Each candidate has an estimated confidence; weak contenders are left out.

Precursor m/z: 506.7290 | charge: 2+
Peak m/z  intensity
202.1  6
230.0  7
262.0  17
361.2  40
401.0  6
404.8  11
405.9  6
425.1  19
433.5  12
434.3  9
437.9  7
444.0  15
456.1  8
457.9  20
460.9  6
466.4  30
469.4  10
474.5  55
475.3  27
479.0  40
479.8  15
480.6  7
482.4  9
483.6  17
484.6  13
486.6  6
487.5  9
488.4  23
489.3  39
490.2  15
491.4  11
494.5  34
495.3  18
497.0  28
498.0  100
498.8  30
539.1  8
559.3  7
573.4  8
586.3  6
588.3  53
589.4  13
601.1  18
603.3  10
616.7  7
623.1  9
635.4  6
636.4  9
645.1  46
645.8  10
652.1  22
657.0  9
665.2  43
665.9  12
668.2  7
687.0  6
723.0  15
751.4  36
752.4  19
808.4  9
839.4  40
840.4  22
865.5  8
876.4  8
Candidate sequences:
  M(ox)NYNIRGE - 99%
Mods: oxidation on M1
Elemental formula: C41H65N13O15S
Error: -0.9 ppm
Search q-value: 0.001
Protein: Ribosome hibernation promotion factor (yvyD, P28368)
Location: 1-8
Observed mass: 1011.443 Da
Peptide ends: one end was not made by the enzyme
Order not fixed by the main ion series: M1-N2, G7-E8
Peak assignments:
262.0  b2
361.2  y3
425.1  b3
498.0  parent-H2O^2
539.1  b4
588.3  y5
589.4  y5 iso1
652.1  b5
751.4  y6
752.4  y6 iso1
808.4  b6

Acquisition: Organism(s): Bacillus subtilis subsp. subtilis str. 168. Sample conditions: strain: 168 trp+; material: cells (intracellular proteins); extract: Lys-C digest; method: LTQ Orbitrap Elite, CID. Fragmentation technique: CID. Fragment m/z values are accurate only to about 0.5.